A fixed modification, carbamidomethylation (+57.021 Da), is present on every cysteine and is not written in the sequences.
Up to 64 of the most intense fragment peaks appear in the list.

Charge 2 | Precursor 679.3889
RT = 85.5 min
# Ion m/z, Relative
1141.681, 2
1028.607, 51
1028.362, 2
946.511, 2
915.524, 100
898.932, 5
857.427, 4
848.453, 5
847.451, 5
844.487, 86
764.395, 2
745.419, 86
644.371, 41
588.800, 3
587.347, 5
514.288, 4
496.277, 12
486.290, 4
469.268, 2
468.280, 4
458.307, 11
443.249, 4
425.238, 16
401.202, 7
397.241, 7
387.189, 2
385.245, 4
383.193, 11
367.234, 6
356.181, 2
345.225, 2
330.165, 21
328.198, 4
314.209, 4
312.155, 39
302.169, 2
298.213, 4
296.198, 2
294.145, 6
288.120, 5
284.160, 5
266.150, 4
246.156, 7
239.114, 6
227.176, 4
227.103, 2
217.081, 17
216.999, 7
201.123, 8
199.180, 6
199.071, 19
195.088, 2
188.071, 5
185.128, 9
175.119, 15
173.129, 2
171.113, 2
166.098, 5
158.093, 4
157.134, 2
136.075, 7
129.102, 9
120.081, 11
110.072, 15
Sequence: ESILAVTGEIVAR (prob. 99%)
Modifications: none | Intensity explained: 81% | From protein: Aspartate--tRNA(Asp/Asn) ligase (aspS1, Q8DSG3) | Protein positions: 65-77 | Taxon: Streptococcus mutans | Stretches of unproven order: E1-S2
Peak identities: 157.134: int. LA-CO, 158.093: y1-NH3, 171.113: int. AV, 173.129: int. SI-CO, 175.119: y1, 185.128: int. LA, 199.071: b2-H2O, 199.180: int. IL-CO, 201.123: int. SI, 217.081: b2, 227.176: int. IL, 246.156: y2, 288.120: int. TGE, 296.198: int. SIL-H2O, 298.213: int. ILA, 302.169: a3, 312.155: b3-H2O, 314.209: int. SIL, 328.198: y3-NH3, 330.165: b3, 345.225: y3, 385.245: int. SILA, 387.189: int. VTGE, 401.202: int. TGEI, 425.238: b4-H2O, 443.249: b4, 458.307: y4, 486.290: a5, 496.277: b5-H2O, 514.288: b5, 587.347: y5, 644.371: y6, 745.419: y7, 844.487: y8, 915.524: y9, 1028.607: y10

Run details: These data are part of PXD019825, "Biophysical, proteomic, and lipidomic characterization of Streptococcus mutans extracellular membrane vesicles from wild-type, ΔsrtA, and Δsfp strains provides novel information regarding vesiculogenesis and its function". Species sampled: Streptococcus mutans serotype C. Conditions of this sample: material: cytoplasmic membrane; medium: Terleckyj defined medium; genotype: sfp deletion. Digestion enzyme: trypsin. MS instrument: Q Exactive HF.